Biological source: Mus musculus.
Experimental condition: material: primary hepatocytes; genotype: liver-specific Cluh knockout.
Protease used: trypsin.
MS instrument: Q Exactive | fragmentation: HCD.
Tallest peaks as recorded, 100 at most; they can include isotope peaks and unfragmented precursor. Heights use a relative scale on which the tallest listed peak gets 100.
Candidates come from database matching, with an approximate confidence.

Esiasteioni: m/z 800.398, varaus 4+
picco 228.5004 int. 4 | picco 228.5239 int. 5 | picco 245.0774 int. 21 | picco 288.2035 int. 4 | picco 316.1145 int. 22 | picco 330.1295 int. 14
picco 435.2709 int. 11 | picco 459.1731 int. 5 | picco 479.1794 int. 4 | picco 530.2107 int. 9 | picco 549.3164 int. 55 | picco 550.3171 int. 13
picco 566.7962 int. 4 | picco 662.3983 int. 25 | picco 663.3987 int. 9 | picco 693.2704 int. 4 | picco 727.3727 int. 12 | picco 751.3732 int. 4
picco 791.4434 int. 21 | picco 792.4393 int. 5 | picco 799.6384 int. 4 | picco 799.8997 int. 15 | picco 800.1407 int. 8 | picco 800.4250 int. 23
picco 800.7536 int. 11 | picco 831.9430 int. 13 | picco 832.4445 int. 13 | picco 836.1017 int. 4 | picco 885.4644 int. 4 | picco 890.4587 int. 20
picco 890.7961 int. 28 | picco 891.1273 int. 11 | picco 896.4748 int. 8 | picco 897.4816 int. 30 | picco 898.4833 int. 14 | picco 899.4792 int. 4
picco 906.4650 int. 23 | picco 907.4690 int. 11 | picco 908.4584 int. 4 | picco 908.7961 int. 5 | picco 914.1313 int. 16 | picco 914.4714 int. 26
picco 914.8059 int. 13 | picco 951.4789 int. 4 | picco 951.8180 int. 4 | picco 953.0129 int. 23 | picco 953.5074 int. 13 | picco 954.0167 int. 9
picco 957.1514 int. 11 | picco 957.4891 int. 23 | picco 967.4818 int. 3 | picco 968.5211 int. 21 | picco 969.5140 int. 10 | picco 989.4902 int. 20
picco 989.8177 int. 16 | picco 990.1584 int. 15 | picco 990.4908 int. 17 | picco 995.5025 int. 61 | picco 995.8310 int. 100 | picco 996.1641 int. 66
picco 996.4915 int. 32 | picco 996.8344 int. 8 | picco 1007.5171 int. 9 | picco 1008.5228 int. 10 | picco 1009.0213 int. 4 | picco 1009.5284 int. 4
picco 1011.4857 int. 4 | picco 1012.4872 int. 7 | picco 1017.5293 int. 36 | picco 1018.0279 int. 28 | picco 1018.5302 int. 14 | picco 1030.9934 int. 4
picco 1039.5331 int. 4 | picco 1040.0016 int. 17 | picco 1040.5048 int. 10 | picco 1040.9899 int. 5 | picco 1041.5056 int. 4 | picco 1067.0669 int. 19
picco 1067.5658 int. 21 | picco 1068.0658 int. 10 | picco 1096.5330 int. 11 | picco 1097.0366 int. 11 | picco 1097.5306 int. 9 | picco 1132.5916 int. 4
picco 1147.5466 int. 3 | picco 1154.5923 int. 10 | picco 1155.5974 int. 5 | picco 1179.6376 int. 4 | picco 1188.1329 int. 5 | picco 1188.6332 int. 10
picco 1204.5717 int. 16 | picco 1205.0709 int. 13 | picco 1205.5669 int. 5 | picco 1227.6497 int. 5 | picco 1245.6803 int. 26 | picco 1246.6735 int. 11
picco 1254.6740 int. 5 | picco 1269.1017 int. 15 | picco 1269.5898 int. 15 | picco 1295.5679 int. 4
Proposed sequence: DVDEAYMNKVELESRLEGLTDEINFLR
Confidence: 99%
Other possibilities: none
Modified residues: none
Calculated monoisotopic mass: 3197.5551 Da
Intensity explained: 73%
Cleavages seen: 20 of 26
Protein: Keratin, type II cytoskeletal 8 (Krt8, P11679)
Species: Mus musculus
Precursor neutral mass: 3197.563 Da
Peak identities:
mz,ion
245.0774,int. DE
288.2035,y2
316.1145,int. DEA
330.1295,b3
435.2709,y3
459.1731,b4
479.1794,int. DEAY
530.2107,b5
549.3164,y4
550.3171,y4 iso1
662.3983,y5
663.3987,y5 iso1
693.2704,b6
791.4434,y6
831.9430,y14(2+)
832.4445,y14(2+) iso1
836.1017,y21(3+)
890.4587,y22(3+)
890.7961,y22(3+) iso1
891.1273,y22(3+) iso2
896.4748,y15(2+)
906.4650,y7
907.4690,y7 iso1
914.1313,y23(3+)
914.4714,y23(3+) iso1
914.8059,y23(3+) iso2
953.0129,y16(2+)
953.5074,y16(2+) iso1
954.0167,y16(2+) iso2
957.1514,y24(3+)
957.4891,y24(3+) iso1
995.5025,y25(3+)
995.8310,y25(3+) iso1
996.1641,y25(3+) iso2
996.4915,y25(3+) iso3
1007.5171,y8
1008.5228,y17-18(2+)
1009.0213,y17-18(2+) iso1
1009.5284,y17-18(2+) iso2
1011.4857,b17(2+)
1017.5293,y17(2+)
1018.0279,y17(2+) iso1
1018.5302,y17(2+) iso2
1030.9934,b18-18(2+)
1040.0016,b18(2+)
1040.5048,b18(2+) iso1
1067.0669,y18(2+)
1067.5658,y18(2+) iso1
1068.0658,y18(2+) iso2
1096.5330,b19(2+)
1097.0366,b19(2+) iso1
1097.5306,b19(2+) iso2
1179.6376,y20-17(2+)
1188.1329,y20(2+)
1188.6332,y20(2+) iso1
1204.5717,b21(2+)
1205.0709,b21(2+) iso1
1205.5669,b21(2+) iso2
1269.1017,b22(2+)